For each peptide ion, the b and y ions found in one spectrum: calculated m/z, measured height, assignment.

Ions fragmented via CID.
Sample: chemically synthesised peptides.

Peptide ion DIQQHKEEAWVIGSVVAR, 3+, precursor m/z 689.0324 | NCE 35
588.346: 100.0 y6, 701.430: 87.5 y7
633.299: 57.1 b10++, 739.375: 40.3 b12++
800.499: 30.1 y8, 531.325: 25.8 y5
767.886: 18.8 b13++, 682.833: 16.8 b11++
540.259: 16.3 b9++, 444.293: 8.7 y4
860.936: 8.0 b15++, 986.578: 7.3 y9
910.471: 6.2 b16++, 345.224: 5.8 y3
1008.474: 5.7 b8, 790.931: 5.6 y14++
504.741: 5.3 b8++, 1079.512: 5.1 b9
945.989: 4.7 b17++, 879.432: 4.2 b7
357.177: 4.2 b3, 622.294: 3.7 b5
722.401: 3.0 y13++, 229.118: 2.6 b2
493.793: 2.6 y9++, 918.989: 2.6 y16++
1057.615: 2.6 y10, 485.235: 2.3 b4
246.156: 1.8 y2, 1265.591: 1.6 b10
854.960: 1.6 y15++, 750.389: 1.4 b6
440.220: 1.2 b7++, 351.219: 1.0 y7++
1364.659: 1.0 b11, 1186.658: 0.7 y11
375.698: 0.3 b6++, 529.311: 0.3 y10++
1315.700: 0.3 y12, 975.531: 0.2 y17++
266.166: 0.1 y5++

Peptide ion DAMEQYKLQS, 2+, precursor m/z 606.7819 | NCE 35
554.261: 100.0 b9++, 979.455: 23.9 b8
575.213: 20.4 b5, 490.231: 18.6 b8++
549.268: 17.8 y9++, 738.276: 17.4 b6
866.371: 15.1 b7, 475.287: 12.6 y4
766.409: 11.7 y6, 638.351: 11.0 y5
513.750: 9.3 y8++, 447.154: 9.2 b4
895.452: 8.2 y7, 347.193: 5.3 y3
234.108: 5.2 y2, 318.112: 3.7 b3
433.689: 3.1 b7++, 448.230: 3.0 y7++
187.071: 2.9 b2, 1107.514: 2.7 b9
319.679: 1.0 y5++, 1026.492: 1.0 y8
1097.530: 0.2 y9

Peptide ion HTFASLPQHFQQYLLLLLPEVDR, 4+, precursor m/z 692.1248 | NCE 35
615.310: 100.0 y5, 680.035: 90.0 b17+++
642.340: 79.0 b16+++, 717.730: 71.6 b18+++
963.007: 51.6 b16++, 906.465: 47.6 b15++
604.646: 38.0 b15+++, 1019.506: 30.2 b9
1019.549: 30.2 b17++, 728.394: 20.2 y6
849.923: 15.5 b14++, 1076.091: 12.6 b18++
841.478: 9.9 y7, 566.951: 8.3 b14+++
308.158: 7.8 y5++, 954.562: 3.7 y8
529.256: 3.6 b13+++, 793.381: 3.6 b13++
518.257: 2.6 y4, 711.849: 2.0 b12++
364.701: 1.8 y6++, 647.820: 1.6 b11++
657.336: 1.5 b6, 826.118: 1.4 b21+++
389.214: 1.3 y3, 389.530: 1.3 b10+++
843.128: 1.2 y21+++, 672.400: 1.1 y11++
534.327: 1.1 y9++, 671.370: 1.1 y16+++
421.243: 1.0 y7++, 340.507: 0.9 b9+++
794.106: 0.8 y20+++, 477.785: 0.8 y8++
1067.646: 0.7 y9, 544.251: 0.6 b5
457.219: 0.4 b4, 873.993: 0.3 y14++
1006.552: 0.3 y16++, 754.388: 0.3 b7
942.523: 0.3 y15++, 474.902: 0.2 b12+++
1124.618: 0.2 b19++, 290.146: 0.2 y2
736.430: 0.2 y12++, 510.257: 0.2 b9++
1166.574: 0.2 b10, 770.427: 0.2 y19+++
1055.078: 0.1 y17++, 1189.139: 0.1 b20++
703.721: 0.1 y17+++, 1180.730: 0.1 y10
800.459: 0.1 y13++, 239.114: 0.1 b2
741.416: 0.1 y18+++, 229.113: 0.1 b4++
386.182: 0.1 b3, 1190.655: 0.1 y20++
1343.793: 0.1 y11, 1238.673: 0.1 b21++

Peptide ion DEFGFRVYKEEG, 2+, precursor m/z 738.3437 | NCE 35
636.306: 100.0 b10++, 680.830: 73.0 y11++
616.309: 72.2 y10++, 700.828: 71.2 b11++
1014.468: 54.8 b8, 1142.563: 50.9 b9
851.405: 22.1 b7, 462.219: 16.1 y4
752.336: 14.7 b6, 1084.542: 14.6 y9
1027.521: 11.9 y8, 880.452: 11.2 y7
625.283: 10.4 y5, 514.264: 9.2 y8++
1271.605: 7.0 b10, 1231.611: 6.4 y10
245.077: 6.4 b2, 542.775: 6.1 y9++
724.351: 5.5 y6, 449.167: 3.6 b4
334.124: 3.4 y3, 571.785: 2.5 b9++
392.145: 1.6 b3, 596.235: 1.6 b5
440.730: 1.2 y7++, 426.206: 0.6 b7++

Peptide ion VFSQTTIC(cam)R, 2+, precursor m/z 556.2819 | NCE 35
865.420: 100.0 y7, 650.329: 34.2 y5
247.144: 23.4 b2, 549.281: 20.7 y4
433.213: 16.8 y7++, 335.150: 16.5 y2
778.388: 15.0 y6, 448.234: 14.0 y3
506.748: 13.6 y8++, 334.176: 5.7 b3
462.235: 5.7 b4, 937.445: 4.7 b8
777.414: 4.3 b7, 664.330: 4.0 b6
563.282: 3.4 b5, 1012.488: 2.8 y8
175.119: 2.1 y1, 389.697: 1.1 y6++
275.144: 0.1 y4++, 325.668: 0.1 y5++

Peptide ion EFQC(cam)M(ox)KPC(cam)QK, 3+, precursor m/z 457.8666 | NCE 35
484.212: 100.0 y7++, 404.196: 29.8 y6++
548.241: 11.7 y8++, 330.679: 9.6 y5++
549.214: 8.8 b8++, 532.255: 8.0 y4
405.177: 2.2 b3, 266.631: 1.8 y4++
435.202: 0.7 y3, 277.118: 0.5 b2
147.113: 0.5 y1, 613.244: 0.4 b9++
275.171: 0.2 y2, 420.673: 0.2 b6++
565.208: 0.1 b4, 712.243: 0.1 b5
621.775: 0.1 y9++, 660.350: 0.1 y5
469.199: 0.1 b7++, 840.338: 0.1 b6
807.385: 0.1 y6

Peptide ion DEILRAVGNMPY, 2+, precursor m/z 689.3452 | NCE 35
1099.556: 100.0 b10, 279.134: 79.7 y2
797.452: 68.3 b7, 968.516: 40.4 b9
410.174: 32.1 y3, 581.239: 26.2 y5
680.307: 21.6 y6, 598.808: 20.7 b11++
854.473: 13.1 b8, 627.346: 9.2 b5
550.282: 8.5 b10++, 907.445: 7.9 y8
698.383: 7.8 b6, 567.310: 5.8 y10++
751.344: 4.8 y7, 1020.530: 4.5 y9
358.161: 3.5 b3, 524.217: 3.5 y4
1133.614: 3.2 y10, 471.245: 2.3 b4
245.077: 1.7 b2, 631.832: 1.6 y11++
484.762: 1.5 b9++, 510.768: 0.7 y9++
1196.609: 0.7 b11, 399.229: 0.3 b7++
454.226: 0.3 y8++, 349.695: 0.2 b6++
1262.656: 0.1 y11

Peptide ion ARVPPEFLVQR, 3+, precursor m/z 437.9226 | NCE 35
455.761: 100.0 b8++, 402.246: 93.2 y3
399.219: 82.8 b7++, 505.295: 49.1 b9++
331.703: 45.2 y5++, 515.330: 39.6 y4
325.685: 32.2 b6++, 303.178: 29.9 y2
650.362: 27.7 b6, 797.430: 20.7 b7
662.398: 20.3 y5, 258.169: 16.6 y4++
261.163: 8.6 b5++, 569.324: 8.6 b10++
212.637: 6.9 b4++, 327.214: 6.7 b3
175.119: 6.5 y1, 201.627: 5.1 y3++
910.515: 3.9 b8, 424.267: 3.9 b4
542.811: 3.3 y9++, 493.277: 3.0 y8++
396.224: 2.1 y6++, 228.146: 1.8 b2
791.441: 1.6 y6, 444.751: 0.6 y7++
620.862: 0.6 y10++, 888.494: 0.2 y7

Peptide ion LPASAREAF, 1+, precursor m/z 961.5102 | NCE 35
751.373: 100.0 y7, 680.336: 92.4 y6
796.431: 87.2 b8, 596.352: 83.3 b6
725.394: 67.7 b7, 593.304: 21.3 y5
848.426: 19.0 y8, 522.267: 13.0 y4
440.250: 10.8 b5, 369.213: 7.6 b4
282.181: 3.4 b3, 366.166: 3.2 y3

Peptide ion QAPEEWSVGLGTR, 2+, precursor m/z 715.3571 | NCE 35
615.809: 100.0 y11++, 503.294: 37.8 y5
689.394: 36.7 y7, 1230.611: 30.1 y11
875.473: 24.2 y8, 333.188: 14.7 y3
602.362: 10.7 y6, 446.272: 7.4 y4
1004.516: 6.0 y9, 651.328: 5.0 y12++
1097.526: 4.3 b10, 927.421: 4.0 b8
555.241: 3.8 b5, 741.320: 3.3 b6
984.442: 2.2 b9, 828.352: 2.1 b7
276.167: 1.7 y2, 1255.595: 1.7 b12
1154.548: 0.9 b11, 567.283: 0.9 y10++
426.198: 0.8 b4, 1133.559: 0.6 y10
297.156: 0.6 b3, 301.685: 0.3 y6++
438.240: 0.3 y8++, 345.201: 0.2 y7++
1301.648: 0.2 y12

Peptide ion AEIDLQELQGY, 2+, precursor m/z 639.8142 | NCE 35
609.288: 100.0 y5, 670.341: 66.5 b6
542.282: 21.9 b5, 1097.547: 21.8 b10
737.346: 17.5 y6, 912.467: 15.4 b8
799.383: 12.3 b7, 1040.526: 9.8 b9
480.245: 9.5 y4, 429.198: 8.1 b4
239.103: 7.6 y2, 965.457: 7.3 y8
367.161: 7.0 y3, 182.081: 6.1 y1
1078.542: 5.9 y9, 314.171: 5.1 b3
850.430: 4.6 y7, 201.087: 3.9 b2

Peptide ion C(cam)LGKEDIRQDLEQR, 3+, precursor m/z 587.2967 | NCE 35
529.291: 100.0 y8++, 703.308: 42.4 b6
743.884: 27.7 y12++, 729.356: 9.7 b12++
303.178: 9.0 y2, 545.304: 6.4 y4
651.326: 5.2 y10++, 608.293: 4.6 b10++
715.373: 3.0 y11++, 788.390: 1.8 y6
331.143: 1.6 b3, 274.122: 1.6 b2
816.392: 1.6 b7, 486.750: 1.5 b8++
793.386: 1.3 b13++, 800.426: 1.2 y13++
459.238: 1.2 b4, 472.749: 0.9 y7++
175.119: 0.8 y1, 432.220: 0.7 y3
660.331: 0.7 y5, 944.491: 0.3 y7
230.123: 0.3 b4++, 294.644: 0.2 b5++
273.156: 0.2 y4++, 972.493: 0.2 b8
1057.575: 0.2 y8, 1172.602: 0.1 y9
352.158: 0.1 b6++, 1100.552: 0.1 b9

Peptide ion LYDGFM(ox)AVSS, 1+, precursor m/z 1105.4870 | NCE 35
913.412: 100.0 b8, 1000.444: 29.1 b9
829.340: 20.9 y8, 814.344: 17.5 b7
743.307: 6.9 b6, 992.403: 5.8 y9
510.223: 2.9 y5, 657.291: 1.9 y6
449.203: 1.7 b4, 714.313: 1.5 y7
596.271: 1.3 b5, 392.182: 0.8 b3
363.187: 0.1 y4